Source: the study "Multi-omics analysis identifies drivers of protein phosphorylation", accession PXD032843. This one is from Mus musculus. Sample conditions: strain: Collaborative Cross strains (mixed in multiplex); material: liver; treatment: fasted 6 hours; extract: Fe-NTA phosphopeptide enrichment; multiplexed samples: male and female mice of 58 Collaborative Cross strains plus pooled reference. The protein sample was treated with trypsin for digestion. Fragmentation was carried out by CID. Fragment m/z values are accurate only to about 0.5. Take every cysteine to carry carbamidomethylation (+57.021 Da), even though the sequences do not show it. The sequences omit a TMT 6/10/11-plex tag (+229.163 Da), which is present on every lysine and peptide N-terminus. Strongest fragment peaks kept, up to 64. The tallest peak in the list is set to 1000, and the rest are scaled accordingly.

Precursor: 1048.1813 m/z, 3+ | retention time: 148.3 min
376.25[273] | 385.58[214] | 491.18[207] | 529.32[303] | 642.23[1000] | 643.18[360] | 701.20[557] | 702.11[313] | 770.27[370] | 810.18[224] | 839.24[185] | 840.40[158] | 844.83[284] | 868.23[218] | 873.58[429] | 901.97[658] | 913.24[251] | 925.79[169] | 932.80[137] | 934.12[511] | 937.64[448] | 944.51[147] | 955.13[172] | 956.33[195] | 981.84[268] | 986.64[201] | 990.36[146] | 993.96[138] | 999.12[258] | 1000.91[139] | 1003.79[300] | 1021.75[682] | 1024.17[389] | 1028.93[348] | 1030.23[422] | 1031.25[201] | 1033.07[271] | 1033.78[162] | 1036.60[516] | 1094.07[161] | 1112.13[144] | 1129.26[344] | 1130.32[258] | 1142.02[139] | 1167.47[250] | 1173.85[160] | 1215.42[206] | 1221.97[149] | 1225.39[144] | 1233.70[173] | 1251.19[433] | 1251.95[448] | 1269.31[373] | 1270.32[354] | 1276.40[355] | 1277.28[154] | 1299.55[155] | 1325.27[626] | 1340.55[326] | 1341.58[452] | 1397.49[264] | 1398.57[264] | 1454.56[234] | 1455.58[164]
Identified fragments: 376.25: y1 +K | 491.18: y2 +D | 701.20: y4 +PL | 868.23: y5 +S(+79.97) | 955.13: y6 +S | 1129.26: y8 +SS | 1276.40: y9 +F | 844.83: y13++ | 873.58: y14++ +G | 901.97: y15++ +G | 937.64: y16++ +A | 1167.47: y20++ | 1251.19: y22++ +PA | 529.32: b3 +EGL | 642.23: b4 +L | 810.18: b6 +PA | 1269.31: b10 | 1340.55: b11 +A | 1397.49: b12 +G | 1454.56: b13 +G | 934.12: b17++ | 1221.97: b22++ | 770.27: y5-H3PO4 | 385.58: y5-H3PO4++ | 643.18: b4 iso1 | 702.11: y4 iso1 | 1130.32: y8 iso1 | 1270.32: b10 iso1 | 1277.28: y9 iso1 | 1398.57: b12 iso1 | 1455.58: b13 iso1
Putative peptide: EGLLPASDQEAGGPSDIFSSSS(+79.97)PLDK 90%
Modified residues: phosphorylation on S22
Chemical formula: C127[13C]8H215N30[15N]2O51P
Precursor error: +1.9 ppm
Bond coverage: 14 of 25
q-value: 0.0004
Source protein: WASH complex subunit 2 (Washc2, Q6PGL7)
Position in protein: 762-787
Organism: Mus musculus
Measured neutral mass: 3141.522 Da
Stretches of unproven order: E1-L3, P5-A6, S7-E10, P14-I17, P23-L24